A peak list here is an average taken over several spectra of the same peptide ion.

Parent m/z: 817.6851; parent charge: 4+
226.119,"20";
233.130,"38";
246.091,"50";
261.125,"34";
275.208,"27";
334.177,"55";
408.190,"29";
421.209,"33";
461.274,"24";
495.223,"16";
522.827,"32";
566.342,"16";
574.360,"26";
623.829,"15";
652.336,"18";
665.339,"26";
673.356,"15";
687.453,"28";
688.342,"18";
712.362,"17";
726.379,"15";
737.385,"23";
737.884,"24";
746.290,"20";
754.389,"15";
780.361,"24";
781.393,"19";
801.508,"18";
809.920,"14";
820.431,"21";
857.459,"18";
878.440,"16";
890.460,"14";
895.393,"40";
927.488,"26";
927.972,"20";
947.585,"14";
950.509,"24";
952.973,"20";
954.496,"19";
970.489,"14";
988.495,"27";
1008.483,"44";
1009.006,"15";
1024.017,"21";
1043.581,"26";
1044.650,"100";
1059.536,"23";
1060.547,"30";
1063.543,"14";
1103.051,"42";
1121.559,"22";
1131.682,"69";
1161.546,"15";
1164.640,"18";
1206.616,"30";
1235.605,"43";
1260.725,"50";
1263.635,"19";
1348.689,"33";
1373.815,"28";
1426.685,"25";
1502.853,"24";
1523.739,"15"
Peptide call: GYLSPYFINK[+27.9949]PETGAVELESPFILLADKK, 0.60; else GYLSPYFINKPET[+27.9949]GAVELESPFILLADKK, 0.30
Peak identities (best match): y2 275.208, b3 334.177, internal PYF 408.190, b4 421.209, y4 461.274, internal SPYF 495.223, y9++ 522.827, y10++ 566.342, y5 574.360, y6 687.453, y8 947.585, y9 1044.650, y10 1131.682, y11 1260.725, y12 1373.815, y13 1502.853

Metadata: The sample is from Escherichia coli. For these spectra the fragmentation method was HCD.